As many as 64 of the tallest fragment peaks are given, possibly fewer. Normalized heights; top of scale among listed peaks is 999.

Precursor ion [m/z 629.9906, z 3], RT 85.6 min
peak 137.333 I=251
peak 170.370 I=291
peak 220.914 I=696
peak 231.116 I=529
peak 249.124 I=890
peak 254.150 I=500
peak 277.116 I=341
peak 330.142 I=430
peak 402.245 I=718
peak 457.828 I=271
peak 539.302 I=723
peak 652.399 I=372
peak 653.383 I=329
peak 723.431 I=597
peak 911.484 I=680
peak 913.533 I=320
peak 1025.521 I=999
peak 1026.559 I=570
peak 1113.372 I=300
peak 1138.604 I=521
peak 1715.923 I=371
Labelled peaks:
249.124  a2
277.116  b2
330.142  b3-H2O
402.245  y4
539.302  y5
652.399  y6
723.431  y7
911.484  y9
1025.521  y10
1138.604  y11
Candidate peptides: {"EFAMGTILNGMALHGGLR": "highly likely"}
Monoisotopic mass: 1886.9495 Da; Precursor mass error: +0.2 ppm; Bonds covered: 8 of 17; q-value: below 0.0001; Observed mass: 1886.950 Da

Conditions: The study's record names Streptococcus pneumoniae TIGR4 and Streptococcus pneumoniae D39. Experimental condition: strain: TIGR4; genotype: wild type; material: cell lysate; extract: size-exclusion fractions 4-5, >10 kDa, SDS-PAGE band. The digest was prepared with trypsin. Tandem mass spectra were obtained on Q Exactive HF.